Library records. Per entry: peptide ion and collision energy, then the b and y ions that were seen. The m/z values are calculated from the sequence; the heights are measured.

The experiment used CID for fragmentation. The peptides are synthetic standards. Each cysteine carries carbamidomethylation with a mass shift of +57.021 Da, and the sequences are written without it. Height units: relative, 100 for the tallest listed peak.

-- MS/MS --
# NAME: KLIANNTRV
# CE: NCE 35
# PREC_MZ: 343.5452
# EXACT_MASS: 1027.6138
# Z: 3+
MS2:
* 245.143|2 y4 2+
* 270.679|3 b5 2+
* 274.187|2 y2
* 302.164|1 y5 2+
* 327.700|7 b6 2+
* 337.683|100 y6 2+
* 355.270|3 b3
* 375.235|5 y3
* 378.224|3 b7 2+
* 426.307|3 b4
* 456.275|3 b8 2+
* 489.278|4 y4
* 540.350|2 b5

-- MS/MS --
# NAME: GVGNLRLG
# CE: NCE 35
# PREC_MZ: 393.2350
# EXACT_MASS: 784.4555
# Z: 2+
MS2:
* 157.097|25 b2
* 189.123|12 y2
* 214.119|4 b3
* 286.679|2 y5 2+
* 315.190|10 y6 2+
* 328.162|8 b4
* 345.224|21 y3
* 355.719|8 b7 2+
* 364.724|5 y7 2+
* 441.246|7 b5
* 458.309|14 y4
* 572.352|8 y5
* 597.347|11 b6
* 629.373|100 y6

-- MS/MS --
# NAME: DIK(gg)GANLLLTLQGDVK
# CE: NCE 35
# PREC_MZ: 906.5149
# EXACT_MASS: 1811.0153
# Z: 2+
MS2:
* 361.208|4 y3
* 418.230|14 y4
* 470.267|3 b8 2+
* 471.256|37 b3
* 493.798|2 y9 2+
* 526.809|2 b9 2+
* 528.278|9 b4
* 546.288|20 y5
* 577.332|1 b10 2+
* 599.315|13 b5
* 607.361|2 y11 2+
* 633.874|2 b11 2+
* 642.880|2 y12 2+
* 659.372|31 y6
* 671.390|3 y13 2+
* 713.358|8 b6
* 726.414|2 b13 2+
* 760.420|88 y7
* 783.928|21 b14 2+
* 792.459|100 y14 2+
* 826.442|21 b7
* 833.462|10 b15 2+
* 849.001|17 y15 2+
* 873.504|76 y8
* 939.526|16 b8
* 986.588|55 y9
* 1052.610|40 b9
* 1099.672|24 y10
* 1153.658|17 b10
* 1213.715|38 y11
* 1266.742|13 b11
* 1284.752|12 y12
* 1341.774|93 y13
* 1394.800|17 b12
* 1451.822|2 b13
* 1566.849|14 b14
* 1583.911|2 y14
* 1665.917|7 b15

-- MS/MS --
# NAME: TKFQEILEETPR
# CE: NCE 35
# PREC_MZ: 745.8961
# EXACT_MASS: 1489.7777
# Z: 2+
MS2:
* 230.150|12 b2
* 272.172|13 y2
* 373.219|29 y3
* 374.205|4 b6 2+
* 377.218|14 b3
* 502.262|35 y4
* 505.277|5 b4
* 631.305|52 y5
* 634.320|10 b5
* 695.372|11 y11 2+
* 857.473|53 y7
* 860.488|25 b7
* 986.515|48 y8
* 989.530|18 b8
* 1114.574|45 y9
* 1118.573|20 b9
* 1219.620|15 b10
* 1261.642|100 y10